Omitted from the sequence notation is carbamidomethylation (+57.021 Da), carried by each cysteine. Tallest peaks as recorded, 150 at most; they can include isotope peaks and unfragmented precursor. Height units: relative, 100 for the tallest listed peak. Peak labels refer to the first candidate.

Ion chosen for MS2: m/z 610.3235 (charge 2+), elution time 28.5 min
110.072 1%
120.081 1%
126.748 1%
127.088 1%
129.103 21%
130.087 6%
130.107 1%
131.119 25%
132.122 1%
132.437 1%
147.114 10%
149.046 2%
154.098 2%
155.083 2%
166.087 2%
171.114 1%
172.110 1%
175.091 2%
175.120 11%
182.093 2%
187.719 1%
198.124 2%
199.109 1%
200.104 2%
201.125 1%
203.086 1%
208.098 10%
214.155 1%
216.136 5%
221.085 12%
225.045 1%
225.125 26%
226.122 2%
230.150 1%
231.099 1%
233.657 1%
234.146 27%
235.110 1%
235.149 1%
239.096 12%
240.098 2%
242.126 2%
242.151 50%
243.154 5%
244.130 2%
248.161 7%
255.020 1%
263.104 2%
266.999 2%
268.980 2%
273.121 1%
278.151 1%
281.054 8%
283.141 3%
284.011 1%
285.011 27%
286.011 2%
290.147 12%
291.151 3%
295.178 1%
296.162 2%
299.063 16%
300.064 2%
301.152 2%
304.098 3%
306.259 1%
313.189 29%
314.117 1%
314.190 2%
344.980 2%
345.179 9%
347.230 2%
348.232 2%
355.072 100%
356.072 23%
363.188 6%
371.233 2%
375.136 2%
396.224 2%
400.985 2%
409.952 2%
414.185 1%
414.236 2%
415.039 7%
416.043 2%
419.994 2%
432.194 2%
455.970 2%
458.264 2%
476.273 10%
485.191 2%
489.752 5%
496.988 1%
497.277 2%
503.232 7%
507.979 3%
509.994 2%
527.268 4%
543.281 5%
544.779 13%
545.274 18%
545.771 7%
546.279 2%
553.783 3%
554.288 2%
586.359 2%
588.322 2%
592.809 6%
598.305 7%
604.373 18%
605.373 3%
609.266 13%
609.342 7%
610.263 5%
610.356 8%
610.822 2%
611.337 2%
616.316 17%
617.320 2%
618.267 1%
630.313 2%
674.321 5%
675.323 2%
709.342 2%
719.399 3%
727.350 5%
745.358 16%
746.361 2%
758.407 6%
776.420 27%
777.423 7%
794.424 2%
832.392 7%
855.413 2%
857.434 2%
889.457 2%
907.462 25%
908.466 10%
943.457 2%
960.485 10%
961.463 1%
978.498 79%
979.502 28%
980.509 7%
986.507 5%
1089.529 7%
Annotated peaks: 147.114 = y1+, 234.146 = y2+, 363.188 = y3+, 476.273 = y4+, 604.373 = y5+, 719.399 = y6+, 776.420 = y7+, 907.462 = y8+, 978.498 = y9+, 489.752 = y9++, 553.783 = y10++, 242.151 = b2+, 313.189 = b3+, 986.507 = b9+, 129.103 = y1-H2O+, 130.087 = y1-NH3+, 216.136 = y2-H2O+, 345.179 = y3-H2O+, 458.264 = y4-H2O+, 586.359 = y5-H2O+, 758.407 = y7-H2O+, 889.457 = y8-H2O+, 960.485 = y9-H2O+, 961.463 = y9-NH3+, 1089.529 = y10-NH3+, 544.779 = y10-H2O++, 545.274 = y10-NH3++, 225.125 = b2-NH3+, 295.178 = b3-H2O+, 296.162 = b3-NH3+, 727.350 = b7-NH3+, 214.155 = a2+, 172.110 = internal QA-CO, 175.091 = internal AM-CO, 200.104 = internal QA, 203.086 = internal AM, 244.130 = internal DK, 301.152 = internal GDK, 304.098 = internal MGD, 371.233 = internal KIE, 375.136 = internal AMGD, 414.236 = internal GDKI, 432.194 = internal MGDK, 130.107 = y1-H2O+ M+1, 235.149 = y2+ M+1, 243.154 = b2+ M+1, 314.190 = b3+ M+1, 545.771 = y10-NH3++ M+1, 554.288 = y10++ M+1, 605.373 = y5+ M+1, 777.423 = y7+ M+1, 908.466 = y8+ M+1, 979.502 = y9+ M+1, 980.509 = y9+ M+2
Likeliest peptide: IQAMGDKIESK
Confidence: 0.99
Calculated mass: 1218.6278 Da; Intensity explained: 52%; Cleavages seen: 10 of 10; Protein's organism: Homo sapiens; Stretches of unproven order: none

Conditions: Sample: Homo sapiens. The spectra were recorded with HCD fragmentation.